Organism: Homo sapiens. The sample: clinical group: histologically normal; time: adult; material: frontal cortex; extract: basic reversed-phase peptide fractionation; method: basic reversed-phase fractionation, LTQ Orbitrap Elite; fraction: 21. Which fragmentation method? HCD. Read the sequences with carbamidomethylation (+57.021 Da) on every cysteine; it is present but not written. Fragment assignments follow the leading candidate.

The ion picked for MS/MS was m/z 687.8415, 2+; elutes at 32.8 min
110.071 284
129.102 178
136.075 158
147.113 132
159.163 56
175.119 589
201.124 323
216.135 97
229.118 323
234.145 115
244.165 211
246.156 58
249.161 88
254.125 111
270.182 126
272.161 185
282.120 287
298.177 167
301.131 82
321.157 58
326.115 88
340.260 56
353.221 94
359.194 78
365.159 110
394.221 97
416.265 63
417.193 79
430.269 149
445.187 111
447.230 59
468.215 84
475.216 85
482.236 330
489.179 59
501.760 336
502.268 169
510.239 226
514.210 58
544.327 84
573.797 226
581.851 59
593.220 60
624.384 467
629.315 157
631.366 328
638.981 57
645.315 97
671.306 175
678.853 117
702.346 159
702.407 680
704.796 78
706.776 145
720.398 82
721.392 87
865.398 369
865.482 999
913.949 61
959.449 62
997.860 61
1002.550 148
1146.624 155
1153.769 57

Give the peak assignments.
702.407 (y6); 175.119 (y1); 501.760 (y8++); 482.236 (a5); 631.366 (y5); 229.118 (b2); 201.124 (a2); 282.120 (int. SGH); 110.071 (H immonium); 573.797 (y10++); 510.239 (b5); 136.075 (Y immonium); 629.315 (y11-H2O++); 678.853 (prec-H2O++); 445.187 (int. SGHY); 544.327 (y4); 416.265 (y3); 959.449 (b9)

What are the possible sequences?
VESGHYASQQIR 99%

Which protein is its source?
Triple functional domain protein (TRIO, O75962), residues 409 to 420.

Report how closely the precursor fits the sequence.
That is an error of -0.2 ppm, since the calculated m/z is 687.8417.

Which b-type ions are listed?
b2, b5 and b9.